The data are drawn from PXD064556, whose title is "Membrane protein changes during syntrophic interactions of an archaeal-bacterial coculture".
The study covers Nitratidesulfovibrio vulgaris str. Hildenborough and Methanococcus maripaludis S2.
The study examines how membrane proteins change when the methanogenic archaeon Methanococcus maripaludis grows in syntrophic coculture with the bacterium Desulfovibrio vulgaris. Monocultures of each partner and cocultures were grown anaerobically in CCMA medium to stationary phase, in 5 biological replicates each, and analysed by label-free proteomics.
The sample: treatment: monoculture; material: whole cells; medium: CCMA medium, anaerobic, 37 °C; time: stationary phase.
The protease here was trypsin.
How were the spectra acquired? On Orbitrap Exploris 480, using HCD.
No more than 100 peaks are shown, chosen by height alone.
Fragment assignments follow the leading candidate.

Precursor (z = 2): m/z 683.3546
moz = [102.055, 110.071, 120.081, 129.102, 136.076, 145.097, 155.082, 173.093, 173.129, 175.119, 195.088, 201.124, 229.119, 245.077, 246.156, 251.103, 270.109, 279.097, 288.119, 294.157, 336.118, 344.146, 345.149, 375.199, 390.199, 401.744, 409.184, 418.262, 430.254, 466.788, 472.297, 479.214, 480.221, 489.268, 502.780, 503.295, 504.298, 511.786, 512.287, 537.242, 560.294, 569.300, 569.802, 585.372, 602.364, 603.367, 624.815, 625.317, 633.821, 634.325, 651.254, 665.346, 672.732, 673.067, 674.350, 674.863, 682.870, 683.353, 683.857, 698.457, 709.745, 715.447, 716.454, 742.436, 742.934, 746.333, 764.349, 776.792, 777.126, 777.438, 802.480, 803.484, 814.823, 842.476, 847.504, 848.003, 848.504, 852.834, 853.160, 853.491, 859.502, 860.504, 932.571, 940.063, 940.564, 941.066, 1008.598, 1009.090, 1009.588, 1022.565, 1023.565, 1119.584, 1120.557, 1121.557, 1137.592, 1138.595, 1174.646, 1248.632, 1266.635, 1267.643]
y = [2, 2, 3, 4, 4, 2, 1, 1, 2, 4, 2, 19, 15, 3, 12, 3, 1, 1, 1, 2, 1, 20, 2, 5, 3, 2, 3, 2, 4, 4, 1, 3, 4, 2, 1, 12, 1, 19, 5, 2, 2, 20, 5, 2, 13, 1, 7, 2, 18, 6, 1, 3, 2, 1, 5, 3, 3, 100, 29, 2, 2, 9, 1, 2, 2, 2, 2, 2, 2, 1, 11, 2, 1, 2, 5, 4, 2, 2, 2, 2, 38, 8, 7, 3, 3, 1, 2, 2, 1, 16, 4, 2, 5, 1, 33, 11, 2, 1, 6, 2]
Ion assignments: 175.119 -> y(1), 246.156 -> y(2), 375.199 -> y(3), 503.295 -> y(4), 602.364 -> y(5), 715.447 -> y(6), 802.480 -> y(7), 401.744 -> y(7)^2, 859.502 -> y(8), 430.254 -> y(8)^2, 1022.565 -> y(9), 511.786 -> y(9)^2, 1137.592 -> y(10), 569.300 -> y(10)^2, 1266.635 -> y(11), 633.821 -> y(11)^2, 229.119 -> b(2), 344.146 -> b(3), 764.349 -> b(7), 1120.557 -> b(10), 842.476 -> y(8)-17, 502.780 -> y(9)-18^2, 1119.584 -> y(10)-18, 560.294 -> y(10)-18^2, 1248.632 -> y(11)-18, 624.815 -> y(11)-18^2, 746.333 -> b(7)-18, 201.124 -> a(2), 674.350 -> prec-18^2, 683.353 -> prec^2, 245.077 -> int ED, 251.103 -> int DY-28, 279.097 -> int DY, 336.118 -> int DYG, 102.055 -> imm E, 136.076 -> imm Y, 345.149 -> b(3) M+1, 504.298 -> y(4) M+1, 512.287 -> y(9)^2 M+1, 569.802 -> y(10)^2 M+1, 603.367 -> y(5) M+1, 625.317 -> y(11)-18^2 M+1, 634.325 -> y(11)^2 M+1, 683.857 -> prec^2 M+1, 716.454 -> y(6) M+1, 803.484 -> y(7) M+1, 860.504 -> y(8) M+1, 1023.565 -> y(9) M+1, 1121.557 -> b(10) M+1, 1138.595 -> y(10) M+1, 1267.643 -> y(11) M+1
Peptide candidates:
  VEDYGSLVKEAR (confidence 0.99)
Chemical formula: C59H96N16O21; Calculated monoisotopic mass: 1364.6936 Da; Intensity explained: 82%; Bond coverage: 11 of 11; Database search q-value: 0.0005; From protein: Conserved hypothetical archaeal protein (MMP1646, Q6LWR1); Position in protein: 71-82; Precursor neutral mass: 1364.695 Da; Cleavage: one end was not made by the enzyme